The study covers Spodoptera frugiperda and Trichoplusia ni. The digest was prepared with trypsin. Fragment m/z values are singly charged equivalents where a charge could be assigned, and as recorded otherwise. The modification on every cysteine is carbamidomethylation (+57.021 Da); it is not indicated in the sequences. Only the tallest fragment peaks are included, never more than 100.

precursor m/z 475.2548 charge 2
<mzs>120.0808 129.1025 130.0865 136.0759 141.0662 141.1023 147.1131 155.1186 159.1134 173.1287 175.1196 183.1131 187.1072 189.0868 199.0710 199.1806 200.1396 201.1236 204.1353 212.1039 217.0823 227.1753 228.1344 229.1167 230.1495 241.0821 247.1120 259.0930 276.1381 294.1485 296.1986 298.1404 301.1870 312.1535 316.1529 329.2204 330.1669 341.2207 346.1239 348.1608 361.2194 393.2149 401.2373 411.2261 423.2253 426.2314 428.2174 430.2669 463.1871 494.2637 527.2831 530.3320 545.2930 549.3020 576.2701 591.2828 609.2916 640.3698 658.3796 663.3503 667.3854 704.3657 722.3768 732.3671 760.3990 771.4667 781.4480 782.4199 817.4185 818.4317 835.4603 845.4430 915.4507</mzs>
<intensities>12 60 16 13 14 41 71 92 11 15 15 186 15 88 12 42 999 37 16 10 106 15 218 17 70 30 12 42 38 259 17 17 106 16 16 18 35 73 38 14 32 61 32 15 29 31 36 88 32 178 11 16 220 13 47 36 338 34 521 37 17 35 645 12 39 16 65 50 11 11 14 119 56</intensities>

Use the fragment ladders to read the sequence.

Neutral mass 948.495 Da (precursor m/z 475.2548, 2+).

From a start of water plus a proton (19.018), the y ions read from the C-terminal end:
y1 147.1131: +128.0953 = K
y2 294.1485: +147.0354 = M(+15.99)
y3 393.2149: +99.0664 = V
y4 494.2637: +101.0488 = T
y5 609.2916: +115.0279 = D
y6 722.3768: +113.0852 = L/I
y7 835.4603: +113.0835 = L/I
MH+ - last y ion: 114.04 = N

b ions, from the N-terminus, starting at a proton (1.007):
b2 228.1344: +227.1271 = a gap (could be A + R, or L/I + N, or Q + V, in either order)
b3 341.2207: +113.0863 = L/I

Peptide match NLLDTVM(+15.99)K; calc. mass 948.495 Da. These steps cannot tell L from I.

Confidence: high, 99%
Explained peaks: y1-H2O = 129.1025; y1-NH3 = 130.0865; y1 = 147.1131; internal TV-CO = 173.1287; internal TV-H2O = 183.1131; internal DT-CO = 189.0868; internal DT-H2O = 199.0710; internal LL-CO = 199.1806; a2 = 200.1396; internal TV = 201.1236; internal DT = 217.0823; internal LL = 227.1753; b2 = 228.1344; internal LD = 229.1167; y2-CH4SO = 230.1495; internal VM(+15.99) = 247.1120; y2-H2O = 276.1381; y2 = 294.1485; internal DTV-H2O = 298.1404; internal LDT-H2O = 312.1535; internal DTV = 316.1529; y3-CH4SO = 329.2204; internal LDT = 330.1669; b3 = 341.2207; internal TVM(+15.99) = 348.1608; y3 = 393.2149; y4-CH4SO = 430.2669; internal DTVM(+15.99) = 463.1871; y4 = 494.2637; y5-CH4SO = 545.2930; y5-H2O = 591.2828; y5 = 609.2916; y6-CH4SO = 658.3796; y6-H2O = 704.3657; y6 = 722.3768; y7-CH4SO = 771.4667; y7-NH3 = 818.4317; y7 = 835.4603